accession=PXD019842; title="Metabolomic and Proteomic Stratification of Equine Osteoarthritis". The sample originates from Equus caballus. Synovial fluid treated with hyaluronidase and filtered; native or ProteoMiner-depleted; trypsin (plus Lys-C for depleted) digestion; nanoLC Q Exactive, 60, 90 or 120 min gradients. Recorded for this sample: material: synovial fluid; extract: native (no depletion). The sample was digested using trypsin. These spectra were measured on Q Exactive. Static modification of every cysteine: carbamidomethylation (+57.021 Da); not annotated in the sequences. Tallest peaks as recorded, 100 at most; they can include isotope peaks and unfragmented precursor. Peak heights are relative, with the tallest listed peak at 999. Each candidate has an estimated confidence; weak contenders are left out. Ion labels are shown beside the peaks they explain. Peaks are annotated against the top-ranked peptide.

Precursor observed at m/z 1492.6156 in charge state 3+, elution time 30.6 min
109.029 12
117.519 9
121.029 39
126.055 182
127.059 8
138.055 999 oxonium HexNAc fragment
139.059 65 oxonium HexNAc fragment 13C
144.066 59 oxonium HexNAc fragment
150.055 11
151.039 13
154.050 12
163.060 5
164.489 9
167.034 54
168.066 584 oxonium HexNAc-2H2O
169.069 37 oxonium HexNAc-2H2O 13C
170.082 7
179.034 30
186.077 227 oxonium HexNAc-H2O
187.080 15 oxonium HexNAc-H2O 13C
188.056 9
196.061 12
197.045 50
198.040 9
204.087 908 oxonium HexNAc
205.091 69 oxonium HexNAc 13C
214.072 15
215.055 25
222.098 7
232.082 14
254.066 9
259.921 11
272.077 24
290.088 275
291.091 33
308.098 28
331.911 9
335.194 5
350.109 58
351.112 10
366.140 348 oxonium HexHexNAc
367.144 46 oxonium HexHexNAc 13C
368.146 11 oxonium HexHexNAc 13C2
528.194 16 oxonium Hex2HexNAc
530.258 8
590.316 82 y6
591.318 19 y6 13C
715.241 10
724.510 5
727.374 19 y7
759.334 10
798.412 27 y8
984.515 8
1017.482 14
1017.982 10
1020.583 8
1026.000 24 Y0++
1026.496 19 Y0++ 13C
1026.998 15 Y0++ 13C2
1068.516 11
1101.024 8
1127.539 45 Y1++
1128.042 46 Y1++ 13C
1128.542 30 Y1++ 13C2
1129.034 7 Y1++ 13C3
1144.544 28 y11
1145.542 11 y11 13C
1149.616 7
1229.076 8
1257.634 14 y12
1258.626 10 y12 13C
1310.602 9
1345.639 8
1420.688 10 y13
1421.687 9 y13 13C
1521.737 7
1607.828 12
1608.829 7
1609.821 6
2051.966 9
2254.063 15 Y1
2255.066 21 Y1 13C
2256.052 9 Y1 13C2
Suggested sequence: SSLNQTYICSVAHPASSTK carrying about 2425 Da of N-glycan of unsettled composition, probability 90%
Observed mass: 4474.825 Da